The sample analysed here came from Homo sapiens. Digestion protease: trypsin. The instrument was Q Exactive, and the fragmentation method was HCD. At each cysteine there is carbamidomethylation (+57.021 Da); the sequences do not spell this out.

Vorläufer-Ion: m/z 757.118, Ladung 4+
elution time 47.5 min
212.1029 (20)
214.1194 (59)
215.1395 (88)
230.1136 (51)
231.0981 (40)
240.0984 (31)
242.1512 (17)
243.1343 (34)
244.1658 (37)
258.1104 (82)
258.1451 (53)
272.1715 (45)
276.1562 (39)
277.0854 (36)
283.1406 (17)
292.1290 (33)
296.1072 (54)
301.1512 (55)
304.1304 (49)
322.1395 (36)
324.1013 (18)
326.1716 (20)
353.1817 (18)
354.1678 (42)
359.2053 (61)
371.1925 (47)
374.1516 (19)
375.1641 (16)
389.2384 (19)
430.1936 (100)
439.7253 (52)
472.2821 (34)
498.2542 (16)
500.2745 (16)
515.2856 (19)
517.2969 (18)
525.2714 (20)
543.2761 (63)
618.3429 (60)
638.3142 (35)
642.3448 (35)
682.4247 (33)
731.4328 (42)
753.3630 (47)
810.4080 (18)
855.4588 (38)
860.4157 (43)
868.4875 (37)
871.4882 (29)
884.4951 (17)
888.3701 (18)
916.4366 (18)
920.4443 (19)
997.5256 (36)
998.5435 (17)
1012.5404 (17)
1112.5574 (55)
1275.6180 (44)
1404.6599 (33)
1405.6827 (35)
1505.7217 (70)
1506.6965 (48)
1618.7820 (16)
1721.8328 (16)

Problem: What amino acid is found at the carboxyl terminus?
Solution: Lysine, K.

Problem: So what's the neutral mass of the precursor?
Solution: 3024.443 Da [(m/z − 1.00728) × 4].

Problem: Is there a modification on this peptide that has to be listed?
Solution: The answer is no.

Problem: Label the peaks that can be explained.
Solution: 212.1029 is internal QT-H2O | 214.1194 is internal VN | 215.1395 is internal TL | 230.1136 is internal QT | 231.0981 is internal TE | 240.0984 is internal QE-H2O | 242.1512 is internal QL | 243.1343 is internal EI | 258.1104 is internal QE | 258.1451 is y2-H2O | 276.1562 is y2 | 283.1406 is b3-H2O | 292.1290 is internal YQ | 296.1072 is internal CY-CO | 301.1512 is b3 | 324.1013 is internal CY | 353.1817 is internal QEI-H2O | 371.1925 is internal QEI | 374.1516 is internal NVC | 389.2384 is y3 | 430.1936 is b4 | 500.2745 is y4-NH3 | 515.2856 is a5 | 517.2969 is y4 | 525.2714 is b5-H2O | 543.2761 is b5 | 618.3429 is y5 | 638.3142 is y10++ | 642.3448 is b6 | 731.4328 is y6 | 753.3630 is y12++ | 855.4588 is b8 | 860.4157 is y14++ | 868.4875 is y7 | 997.5256 is y8 | 1112.5574 is y9 | 1275.6180 is y10 | 1404.6599 is y11 | 1505.7217 is y12 | 1618.7820 is y13

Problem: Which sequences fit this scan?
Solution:
  TAQEIVNVCYQTLTEYDEHLTQLEK	secure

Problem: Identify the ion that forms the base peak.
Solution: m/z 430.1936: b4, the first 4 residues (TAQE), charge 1+.

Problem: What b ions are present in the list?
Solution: b3, b4, b5, b6 and b8.

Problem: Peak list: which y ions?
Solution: y2, y3, y4, y5, y6, y7, y8, y9, y10, y11, y12, y13 and y14.